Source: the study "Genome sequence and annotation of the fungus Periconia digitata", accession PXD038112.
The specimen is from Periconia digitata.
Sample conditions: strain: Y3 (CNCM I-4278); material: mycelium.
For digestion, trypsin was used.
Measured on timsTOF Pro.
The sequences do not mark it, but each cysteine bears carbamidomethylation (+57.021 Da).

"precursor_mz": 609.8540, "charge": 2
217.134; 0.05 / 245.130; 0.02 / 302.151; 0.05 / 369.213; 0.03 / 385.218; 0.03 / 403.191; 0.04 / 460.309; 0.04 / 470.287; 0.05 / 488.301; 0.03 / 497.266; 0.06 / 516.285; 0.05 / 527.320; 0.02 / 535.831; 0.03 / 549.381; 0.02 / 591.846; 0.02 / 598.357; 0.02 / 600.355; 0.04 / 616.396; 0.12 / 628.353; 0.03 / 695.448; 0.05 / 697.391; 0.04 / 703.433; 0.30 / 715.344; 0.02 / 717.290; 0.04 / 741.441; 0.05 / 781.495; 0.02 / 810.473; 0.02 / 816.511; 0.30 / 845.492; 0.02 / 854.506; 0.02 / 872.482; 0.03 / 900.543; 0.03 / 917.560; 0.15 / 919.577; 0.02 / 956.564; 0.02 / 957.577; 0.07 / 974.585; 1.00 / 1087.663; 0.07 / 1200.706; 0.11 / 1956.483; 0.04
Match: MIGTLSGVILSK
ID confidence: 99%
Theoretical neutral mass: 1217.7053 Da; Explained intensity: 70%; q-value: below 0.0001; Source protein: Importin N-terminal domain-containing protein (PDIGIT_LOCUS13461, A0A9W4USR1); Protein positions: 444-455; Protein's organism: Periconia digitata; Precursor neutral mass: 1217.693 Da; Order taken from the database: G7-V8, L10-K12
Peak labels:
217.134; 0.05 <a2> / 245.130; 0.02 <b2> / 302.151; 0.05 <b3> / 369.213; 0.03 <?> / 385.218; 0.03 <?> / 403.191; 0.04 <?> / 460.309; 0.04 <y4> / 470.287; 0.05 <?> / 488.301; 0.03 <?> / 497.266; 0.06 <?> / 516.285; 0.05 <b5> / 527.320; 0.02 <?> / 535.831; 0.03 <?> / 549.381; 0.02 <?> / 591.846; 0.02 <?> / 598.357; 0.02 <?> / 600.355; 0.04 <?> / 616.396; 0.12 <y6> / 628.353; 0.03 <?> / 695.448; 0.05 <?> / 697.391; 0.04 <?> / 703.433; 0.30 <y7> / 715.344; 0.02 <?> / 717.290; 0.04 <?> / 741.441; 0.05 <?> / 781.495; 0.02 <?> / 810.473; 0.02 <?> / 816.511; 0.30 <y8> / 845.492; 0.02 <?> / 854.506; 0.02 <?> / 872.482; 0.03 <b9> / 900.543; 0.03 <y9-NH3> / 917.560; 0.15 <y9> / 919.577; 0.02 <?> / 956.564; 0.02 <y10-H2O> / 957.577; 0.07 <?> / 974.585; 1.00 <y10> / 1087.663; 0.07 <y11> / 1200.706; 0.11 <?> / 1956.483; 0.04 <?>